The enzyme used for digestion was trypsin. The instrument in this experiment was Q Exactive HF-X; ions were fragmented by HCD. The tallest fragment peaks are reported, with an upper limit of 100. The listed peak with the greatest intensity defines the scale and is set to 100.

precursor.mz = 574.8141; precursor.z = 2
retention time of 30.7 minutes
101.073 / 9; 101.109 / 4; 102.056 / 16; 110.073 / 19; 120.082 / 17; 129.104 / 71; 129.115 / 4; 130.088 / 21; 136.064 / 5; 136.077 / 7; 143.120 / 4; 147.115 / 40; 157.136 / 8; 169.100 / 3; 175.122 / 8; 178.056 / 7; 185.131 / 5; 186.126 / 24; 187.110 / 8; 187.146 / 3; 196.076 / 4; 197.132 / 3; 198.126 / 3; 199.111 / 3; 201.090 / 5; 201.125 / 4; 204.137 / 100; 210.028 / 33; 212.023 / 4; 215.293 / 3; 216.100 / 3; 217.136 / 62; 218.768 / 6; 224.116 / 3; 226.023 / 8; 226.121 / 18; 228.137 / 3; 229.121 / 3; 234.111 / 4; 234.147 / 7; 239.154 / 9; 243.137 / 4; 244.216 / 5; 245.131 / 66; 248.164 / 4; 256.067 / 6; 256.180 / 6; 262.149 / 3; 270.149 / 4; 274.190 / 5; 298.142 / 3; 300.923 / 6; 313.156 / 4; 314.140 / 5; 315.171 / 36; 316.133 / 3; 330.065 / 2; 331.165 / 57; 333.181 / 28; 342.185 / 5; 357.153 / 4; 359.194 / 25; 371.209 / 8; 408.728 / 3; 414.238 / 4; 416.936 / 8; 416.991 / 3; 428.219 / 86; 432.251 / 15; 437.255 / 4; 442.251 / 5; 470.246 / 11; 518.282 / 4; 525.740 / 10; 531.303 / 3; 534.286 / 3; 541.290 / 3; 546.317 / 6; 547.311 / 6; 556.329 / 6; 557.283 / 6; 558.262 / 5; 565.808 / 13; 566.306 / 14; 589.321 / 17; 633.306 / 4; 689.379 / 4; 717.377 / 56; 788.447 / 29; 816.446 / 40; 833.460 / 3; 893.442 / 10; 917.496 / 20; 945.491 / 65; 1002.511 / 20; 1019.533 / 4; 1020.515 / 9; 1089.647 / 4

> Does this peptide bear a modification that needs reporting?
None to report.

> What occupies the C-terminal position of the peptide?
The residue is lysine (K).

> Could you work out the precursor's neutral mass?
Using (m/z − 1.00728) × 2, the mass is 1147.614 Da.

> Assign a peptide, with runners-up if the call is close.
VRDFAQVEGK
Conf.: 99%
Other contenders: nothing close

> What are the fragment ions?
101.07 imm. Q | 101.11 imm. K | 102.06 imm. E | 120.08 imm. F | 129.10 y1-H2O | 129.12 imm. R | 130.09 y1-NH3 | 147.12 y1 | 186.13 y2-H2O | 187.11 y2-NH3 | 204.14 y2 | 239.15 b2-NH3 | 256.18 b2 | 315.17 y3-H2O | 333.18 y3 | 359.19 b6²⁺ | 371.21 b3 | 408.73 b7²⁺ | 414.24 y4-H2O | 428.22 internal AQVE | 432.25 y4 | 518.28 b4 | 565.81 prec-H2O²⁺ | 566.31 prec-NH3²⁺ | 589.32 b5 | 689.38 a6 | 717.38 b6 | 788.45 a7 | 816.45 b7 | 893.44 y8 | 917.50 a8 | 945.49 b8 | 1002.51 b9

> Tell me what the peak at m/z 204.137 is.
m/z 204.137, ion y2, the last 2 residues (GK), charge 1+.

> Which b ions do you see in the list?
b2, b3, b4, b5, b6, b7, b8 and b9.

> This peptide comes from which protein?
Holliday junction branch migration complex subunit RuvB (ruvB, A0AB35FYP9, Leuconostoc gelidum), residues 246 to 255; the same sequence is also encoded elsewhere (other genes: 1).

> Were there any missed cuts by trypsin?
n = 1; after R2.